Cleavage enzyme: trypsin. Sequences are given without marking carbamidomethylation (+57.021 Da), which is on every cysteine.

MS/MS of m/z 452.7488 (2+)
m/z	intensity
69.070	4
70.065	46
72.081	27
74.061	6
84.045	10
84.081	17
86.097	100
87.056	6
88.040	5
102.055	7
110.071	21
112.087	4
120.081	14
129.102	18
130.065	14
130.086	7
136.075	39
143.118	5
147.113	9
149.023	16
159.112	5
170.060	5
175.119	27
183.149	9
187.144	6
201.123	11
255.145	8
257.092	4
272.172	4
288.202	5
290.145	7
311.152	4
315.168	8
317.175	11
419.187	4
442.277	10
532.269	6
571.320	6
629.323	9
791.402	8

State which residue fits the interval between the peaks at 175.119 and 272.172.
The distance between the peaks is 97.053, which fits the residue mass of proline (P), 97.053.

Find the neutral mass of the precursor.
Computed: 903.483 Da. Method: (m/z − 1.00728) × 2.

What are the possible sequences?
{"IGYEGLPR": "secure, 99%"}

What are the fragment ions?
175.119,y1 +R
272.172,y2 +P
442.277,y4 +GL
571.320,y5 +E
791.402,y7 +GY
255.145,y2-NH3
143.118,a2
70.065,immonium P
84.045,immonium E-H2O
86.097,immonium L/I
102.055,immonium E
112.087,immonium R-NH3
136.075,immonium Y

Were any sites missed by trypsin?
It has none.

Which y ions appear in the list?
y1, y2, y4, y5 and y7.

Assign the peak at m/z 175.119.
The identity of the m/z 175.119 peak is y1: the last residue (R), charge 1+.

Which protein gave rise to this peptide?
Gynecophoral canal protein (A0A3Q0KVH0), residues 658 to 665; number of other genes with the same peptide: 1.